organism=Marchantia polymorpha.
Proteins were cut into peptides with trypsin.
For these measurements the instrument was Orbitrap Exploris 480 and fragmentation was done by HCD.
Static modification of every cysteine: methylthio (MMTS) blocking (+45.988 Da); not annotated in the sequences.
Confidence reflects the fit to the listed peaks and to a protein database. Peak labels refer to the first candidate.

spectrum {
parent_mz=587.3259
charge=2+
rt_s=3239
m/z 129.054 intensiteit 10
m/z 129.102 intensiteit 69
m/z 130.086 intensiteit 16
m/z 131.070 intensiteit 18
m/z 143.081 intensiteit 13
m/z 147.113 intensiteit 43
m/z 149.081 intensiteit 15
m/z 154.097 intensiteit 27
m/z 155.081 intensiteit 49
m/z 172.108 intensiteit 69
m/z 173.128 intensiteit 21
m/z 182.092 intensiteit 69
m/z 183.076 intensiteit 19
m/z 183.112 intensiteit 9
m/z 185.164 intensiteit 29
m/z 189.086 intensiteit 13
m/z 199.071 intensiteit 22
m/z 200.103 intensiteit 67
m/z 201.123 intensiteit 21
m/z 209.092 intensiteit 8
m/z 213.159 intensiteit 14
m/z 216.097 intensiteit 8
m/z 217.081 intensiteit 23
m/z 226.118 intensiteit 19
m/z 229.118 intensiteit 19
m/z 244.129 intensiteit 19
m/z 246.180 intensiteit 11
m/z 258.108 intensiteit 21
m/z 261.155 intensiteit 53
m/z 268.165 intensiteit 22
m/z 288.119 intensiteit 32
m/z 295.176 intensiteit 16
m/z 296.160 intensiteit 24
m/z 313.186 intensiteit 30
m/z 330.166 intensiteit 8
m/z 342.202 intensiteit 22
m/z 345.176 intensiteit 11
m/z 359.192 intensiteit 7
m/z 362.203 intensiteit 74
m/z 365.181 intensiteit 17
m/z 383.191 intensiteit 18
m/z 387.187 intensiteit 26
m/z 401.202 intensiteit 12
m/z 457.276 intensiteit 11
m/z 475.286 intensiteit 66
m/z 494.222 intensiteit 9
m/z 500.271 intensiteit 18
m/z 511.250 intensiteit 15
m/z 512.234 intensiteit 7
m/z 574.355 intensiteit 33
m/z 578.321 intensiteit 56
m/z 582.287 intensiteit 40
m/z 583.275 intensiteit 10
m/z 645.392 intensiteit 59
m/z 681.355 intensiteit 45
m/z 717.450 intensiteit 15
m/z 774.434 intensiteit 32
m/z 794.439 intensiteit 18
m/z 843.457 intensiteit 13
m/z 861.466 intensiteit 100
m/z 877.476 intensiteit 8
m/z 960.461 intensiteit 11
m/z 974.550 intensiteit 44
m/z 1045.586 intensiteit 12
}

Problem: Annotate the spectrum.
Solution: [(147.113, "y1"), (261.155, "y2"), (362.203, "y3"), (475.286, "y4"), (574.355, "y5"), (645.392, "y6"), (774.434, "y7"), (861.466, "y8"), (974.550, "y9"), (1045.586, "y10"), (200.103, "b2"), (313.186, "b3"), (129.102, "y1-H2O"), (130.086, "y1-NH3"), (244.129, "y2-NH3"), (345.176, "y3-NH3"), (457.276, "y4-H2O"), (843.457, "y8-H2O"), (182.092, "b2-H2O"), (183.076, "b2-NH3"), (295.176, "b3-H2O"), (296.160, "b3-NH3"), (383.191, "b4-NH3"), (511.250, "b5-H2O"), (512.234, "b5-NH3"), (582.287, "b6-H2O"), (583.275, "b6-NH3"), (681.355, "b7-H2O"), (794.439, "b8-H2O"), (172.108, "a2"), (578.321, "precursor-H2O++"), (173.128, "internal-IS-CO"), (183.112, "internal-IS-H2O"), (185.164, "internal-VL-CO"), (189.086, "internal-SE-CO"), (199.071, "internal-SE-H2O"), (201.123, "internal-IS"), (213.159, "internal-VL"), (216.097, "internal-TN"), (217.081, "internal-SE"), (288.119, "internal-SEA"), (330.166, "internal-ISE"), (387.187, "internal-SEAV"), (401.202, "internal-AISE")]

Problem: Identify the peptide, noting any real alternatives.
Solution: QAISEAVLTNK 99%

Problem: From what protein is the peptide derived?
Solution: Kinesin motor domain-containing protein (AXG93_3242s1210, A0A176WHD9), residues 555 to 565 (not unique: other genes encoding it, 1).

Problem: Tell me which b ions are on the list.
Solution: b2 and b3.

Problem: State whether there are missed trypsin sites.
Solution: Zero missed sites.

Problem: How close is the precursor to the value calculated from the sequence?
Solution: Calculated m/z: 587.3273; error: -2.4 ppm.